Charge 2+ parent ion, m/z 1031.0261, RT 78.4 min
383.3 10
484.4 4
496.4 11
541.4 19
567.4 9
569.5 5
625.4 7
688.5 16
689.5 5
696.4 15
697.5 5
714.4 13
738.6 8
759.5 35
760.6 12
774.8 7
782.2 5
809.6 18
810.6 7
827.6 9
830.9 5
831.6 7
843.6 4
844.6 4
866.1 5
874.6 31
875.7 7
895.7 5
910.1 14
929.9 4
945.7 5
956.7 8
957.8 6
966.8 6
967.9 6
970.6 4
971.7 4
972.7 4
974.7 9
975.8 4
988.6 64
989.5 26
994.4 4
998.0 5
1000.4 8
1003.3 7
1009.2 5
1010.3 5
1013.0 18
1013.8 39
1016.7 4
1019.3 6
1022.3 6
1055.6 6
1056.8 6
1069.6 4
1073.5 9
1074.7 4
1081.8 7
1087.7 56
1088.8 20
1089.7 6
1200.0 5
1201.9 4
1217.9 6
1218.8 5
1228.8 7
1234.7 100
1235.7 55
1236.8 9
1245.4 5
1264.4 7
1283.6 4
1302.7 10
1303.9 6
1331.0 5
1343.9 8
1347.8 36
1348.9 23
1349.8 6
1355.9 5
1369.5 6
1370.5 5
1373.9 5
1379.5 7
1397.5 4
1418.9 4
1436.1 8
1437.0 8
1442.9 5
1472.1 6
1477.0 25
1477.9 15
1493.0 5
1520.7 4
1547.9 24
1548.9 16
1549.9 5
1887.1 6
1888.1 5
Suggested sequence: ELASLAEIFVNDAFGTAHR [0.99]
PTMs: none | Molecular formula: C92H141N25O29 | Calculated mass: 2060.0327 Da | Error: +2.4 ppm | Bond coverage: 14 of 18 | Stretches of unproven order: A3-L5, T16-H18
Fragment assignments:
1234.7  y11
988.6  y9
1087.7  y10
1235.7  y11 M+1
1347.8  y12
759.5  y7
874.6  y8
989.5  y9 M+1
1477.0  y13
1547.9  y14
1348.9  y12 M+1
1088.8  y10 M+1
541.4  y5
809.6  b8-H2O
1548.9  y14 M+1
688.5  y6
696.4  b7-H2O
1477.9  y13 M+1
910.1  y17++
714.4  b7
760.6  y7 M+1
496.4  b5-H2O
383.3  y3 or b4-H2O
1302.7  b12
974.7  b9
567.4  b6-H2O
827.6  b8
956.7  b9-H2O
810.6  b8-H2O M+1
875.7  y8 M+1
966.8  y18++
1055.6  b10-H2O
1887.1  b18
1022.3  p-H2O++
957.8  b9-H2O M+1
1373.9  b13
689.5  y6 M+1
1888.1  b18 M+1
1355.9  b13-H2O
970.6  y9-H2O
1520.7  b14
1069.6  y10-H2O
484.4  y4
975.8  b9 M+1

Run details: Sample: Clostridioides difficile 630. Cytosolic protein from sonicated cells, 14N sample mixed 1:1 with 15N heavy standard, SDS-PAGE with 10 gel slices, in-gel trypsin digestion, iRT peptides; nanoLC C18 80 min gradient, LTQ Orbitrap Velos Pro, top-20 DDA. Experimental condition: strain: 630Δerm; material: cells; extract: cytosolic protein fraction; medium: brain heart infusion (BHI) complex medium; time: late exponential phase; internal standard: 15N-labelled cells grown on 15N-CDCM. Digestion enzyme: trypsin. Instrument: LTQ Orbitrap Velos, CID. Low-resolution MS/MS; allow 0.5 m/z on fragment masses.